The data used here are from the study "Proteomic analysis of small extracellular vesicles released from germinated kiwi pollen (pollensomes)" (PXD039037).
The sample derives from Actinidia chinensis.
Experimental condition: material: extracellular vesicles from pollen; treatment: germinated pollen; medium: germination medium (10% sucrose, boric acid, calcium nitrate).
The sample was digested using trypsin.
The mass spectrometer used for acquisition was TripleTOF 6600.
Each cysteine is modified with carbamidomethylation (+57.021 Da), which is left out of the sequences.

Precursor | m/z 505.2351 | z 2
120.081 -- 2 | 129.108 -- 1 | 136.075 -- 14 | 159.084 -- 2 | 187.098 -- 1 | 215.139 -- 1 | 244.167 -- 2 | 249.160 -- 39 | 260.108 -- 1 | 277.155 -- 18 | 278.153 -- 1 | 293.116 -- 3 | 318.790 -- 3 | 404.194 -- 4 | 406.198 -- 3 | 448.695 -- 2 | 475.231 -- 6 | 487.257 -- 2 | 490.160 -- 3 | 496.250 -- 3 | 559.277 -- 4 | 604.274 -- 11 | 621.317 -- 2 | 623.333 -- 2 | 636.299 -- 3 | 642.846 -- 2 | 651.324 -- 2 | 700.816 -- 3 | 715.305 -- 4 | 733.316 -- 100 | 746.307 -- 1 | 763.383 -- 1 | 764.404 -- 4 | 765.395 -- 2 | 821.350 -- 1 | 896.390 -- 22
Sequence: LYEEACPK, 99%
Modified residues: only the fixed ones | Formula: C44H68N10O15S | Monoisotopic mass: 1008.4586 Da | Share of listed intensity explained: 84% | Backbone bonds with an ion: 6 of 7 | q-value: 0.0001 | Observed mass: 1008.456 Da | Residues whose order the peaks leave open: P7-K8
Fragment matches: 136.075 (imm. Y), 244.167 (y2), 249.160 (a2), 277.155 (b2), 293.116 (internal-YE), 404.194 (y3), 406.198 (b3), 448.695 (y7 2+), 475.231 (y4), 490.160 (internal-EEAC), 604.274 (y5), 715.305 (y6-H2O), 733.316 (y6), 896.390 (y7)